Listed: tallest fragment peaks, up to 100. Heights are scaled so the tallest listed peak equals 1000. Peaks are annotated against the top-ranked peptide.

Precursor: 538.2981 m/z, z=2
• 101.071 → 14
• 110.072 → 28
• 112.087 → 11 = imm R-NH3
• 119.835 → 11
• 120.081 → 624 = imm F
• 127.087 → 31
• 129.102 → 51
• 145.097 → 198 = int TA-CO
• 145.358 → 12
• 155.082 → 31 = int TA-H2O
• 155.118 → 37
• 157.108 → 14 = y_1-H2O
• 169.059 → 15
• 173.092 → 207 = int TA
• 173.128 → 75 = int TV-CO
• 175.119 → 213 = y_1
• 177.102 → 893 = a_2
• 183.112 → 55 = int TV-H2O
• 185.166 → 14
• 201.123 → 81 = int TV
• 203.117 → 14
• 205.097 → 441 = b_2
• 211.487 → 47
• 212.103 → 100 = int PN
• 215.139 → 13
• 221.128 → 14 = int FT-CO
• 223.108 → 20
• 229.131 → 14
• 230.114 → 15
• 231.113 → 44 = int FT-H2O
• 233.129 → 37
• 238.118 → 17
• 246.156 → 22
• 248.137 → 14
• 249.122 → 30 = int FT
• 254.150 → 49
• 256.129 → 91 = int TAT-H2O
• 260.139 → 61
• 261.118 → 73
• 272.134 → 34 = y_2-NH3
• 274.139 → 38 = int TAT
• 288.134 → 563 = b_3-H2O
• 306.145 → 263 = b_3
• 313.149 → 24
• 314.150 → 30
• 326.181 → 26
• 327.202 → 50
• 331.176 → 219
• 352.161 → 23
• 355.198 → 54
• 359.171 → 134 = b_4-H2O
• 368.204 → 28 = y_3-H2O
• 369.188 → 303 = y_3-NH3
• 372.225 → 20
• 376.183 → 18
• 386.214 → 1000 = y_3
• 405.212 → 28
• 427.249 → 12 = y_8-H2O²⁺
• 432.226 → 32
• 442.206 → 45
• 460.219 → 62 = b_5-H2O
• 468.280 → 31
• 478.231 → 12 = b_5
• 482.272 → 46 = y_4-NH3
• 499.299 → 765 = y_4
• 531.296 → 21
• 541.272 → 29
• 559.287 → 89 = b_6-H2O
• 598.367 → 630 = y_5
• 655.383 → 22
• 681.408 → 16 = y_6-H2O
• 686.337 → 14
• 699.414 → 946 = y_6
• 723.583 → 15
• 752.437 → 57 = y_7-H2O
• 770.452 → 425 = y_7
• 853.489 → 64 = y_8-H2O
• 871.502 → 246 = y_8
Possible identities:
- GFTATVIPNR, probability 99%
Chemical formula: C48H78N14O14
Calculated mass: 1074.5822 Da
Error: -0.5 ppm
Explained intensity: 87%
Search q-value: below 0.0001
Protein match: DNA-directed RNA polymerase subunit beta (rpoB, P37870)
Protein positions: 157-166
Protein's organism: Bacillus subtilis
Neutral mass: 1074.582 Da

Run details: Species: Bacillus subtilis subsp. subtilis str. 168. Recorded for this sample: strain: 168. Peptides were generated by digestion with trypsin. MS used: Q Exactive.